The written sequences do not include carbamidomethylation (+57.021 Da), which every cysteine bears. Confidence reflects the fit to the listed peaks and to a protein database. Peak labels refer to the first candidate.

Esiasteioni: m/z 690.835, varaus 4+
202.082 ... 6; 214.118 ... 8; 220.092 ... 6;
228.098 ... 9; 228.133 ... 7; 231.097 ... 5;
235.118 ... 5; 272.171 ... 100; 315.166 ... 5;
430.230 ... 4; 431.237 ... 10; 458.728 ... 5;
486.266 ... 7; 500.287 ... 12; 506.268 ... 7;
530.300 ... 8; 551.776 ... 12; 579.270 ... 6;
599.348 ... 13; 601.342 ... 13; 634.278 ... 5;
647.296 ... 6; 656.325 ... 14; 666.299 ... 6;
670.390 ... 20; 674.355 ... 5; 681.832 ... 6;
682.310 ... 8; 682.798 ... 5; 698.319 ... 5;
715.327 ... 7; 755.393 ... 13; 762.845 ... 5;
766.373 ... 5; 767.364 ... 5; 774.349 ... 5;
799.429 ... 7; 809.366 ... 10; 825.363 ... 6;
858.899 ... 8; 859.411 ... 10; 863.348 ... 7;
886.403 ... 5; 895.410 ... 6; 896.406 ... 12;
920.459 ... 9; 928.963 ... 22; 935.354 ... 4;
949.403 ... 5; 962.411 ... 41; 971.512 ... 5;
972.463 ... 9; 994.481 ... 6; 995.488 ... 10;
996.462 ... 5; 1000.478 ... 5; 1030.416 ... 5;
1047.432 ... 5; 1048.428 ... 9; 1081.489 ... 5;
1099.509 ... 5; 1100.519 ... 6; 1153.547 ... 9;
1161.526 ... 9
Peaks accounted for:
b2	235.118
y2	272.171
internal AVSG	315.166
y5	599.348
internal PKETEA	656.325
y6	670.390
y7	799.429
b14++	809.366
b15++	858.899
b7	863.348
b8	962.411
b20++	1081.489
Potential peptides:
- HPPCQNEVPKETEAVSGTEAVIDPR (good, 90%)
Calculated mass: 2759.3185 Da
Intensity explained: 38%
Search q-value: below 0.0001
Organism: Cricetulus griseus
Precursor neutral mass: 2759.311 Da
Further peaks fit a co-eluting peptide: VNPFRPGDSEPSSVAVGAQR, 3+, precursor 690.68. Ions: b2 214.118, y4 431.237, y5 530.300, y6 601.342, b10 1099.509

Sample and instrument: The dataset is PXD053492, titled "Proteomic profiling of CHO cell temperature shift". Organism: Cricetulus griseus. Recorded for this sample: strain: CHO-K1 (monoclonal antibody producing); material: cells; medium: SFM-II; treatment: temperature shift to 31 °C. The digesting enzyme was trypsin. For these measurements the instrument was Orbitrap Eclipse and fragmentation was done by HCD.